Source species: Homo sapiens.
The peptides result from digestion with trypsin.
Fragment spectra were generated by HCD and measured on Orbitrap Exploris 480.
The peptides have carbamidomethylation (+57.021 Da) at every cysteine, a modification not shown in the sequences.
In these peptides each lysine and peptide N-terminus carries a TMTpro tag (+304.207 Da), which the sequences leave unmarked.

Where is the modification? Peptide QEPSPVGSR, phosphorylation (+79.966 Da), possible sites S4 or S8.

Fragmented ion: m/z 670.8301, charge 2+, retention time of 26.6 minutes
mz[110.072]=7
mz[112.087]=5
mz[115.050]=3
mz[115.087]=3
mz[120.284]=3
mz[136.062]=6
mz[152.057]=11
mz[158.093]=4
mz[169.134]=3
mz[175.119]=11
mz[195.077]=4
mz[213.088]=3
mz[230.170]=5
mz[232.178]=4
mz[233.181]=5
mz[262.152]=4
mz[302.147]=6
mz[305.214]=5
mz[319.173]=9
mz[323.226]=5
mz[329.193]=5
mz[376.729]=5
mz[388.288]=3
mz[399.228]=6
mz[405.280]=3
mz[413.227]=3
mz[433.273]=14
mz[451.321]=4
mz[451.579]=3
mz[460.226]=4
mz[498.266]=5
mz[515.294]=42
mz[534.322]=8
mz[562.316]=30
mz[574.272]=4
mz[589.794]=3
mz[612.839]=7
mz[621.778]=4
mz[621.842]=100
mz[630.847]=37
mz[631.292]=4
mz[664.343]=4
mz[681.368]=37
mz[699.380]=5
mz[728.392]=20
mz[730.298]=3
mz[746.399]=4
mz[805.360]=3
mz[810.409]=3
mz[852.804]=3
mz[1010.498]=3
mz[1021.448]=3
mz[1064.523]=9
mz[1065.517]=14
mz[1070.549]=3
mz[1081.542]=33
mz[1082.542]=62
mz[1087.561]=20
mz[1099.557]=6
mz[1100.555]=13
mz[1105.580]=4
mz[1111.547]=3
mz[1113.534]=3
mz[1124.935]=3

Evidence: y(2) at 262.152, y(3) at 319.173 and y(5) at 515.294. Fits S4. Does not fit S8. The site is S4: QEPS[Phospho]PVGSR.

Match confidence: confident, 99%
Assignments:
621.842	precursor-H3PO4++
515.294	y(5)
681.368	y(7)-H3PO4
562.316	b(2)
728.392	b(4)-H3PO4
433.273	b(1)
175.119	y(1)
319.173	y(3)
534.322	a(2)
302.147	y(3)-NH3
498.266	y(5)-NH3
112.087	imm(R-NH3)
305.214	cleaved tag
158.093	y(1)-NH3
262.152	y(2)
405.280	a(1)
810.409	y(8)-H3PO4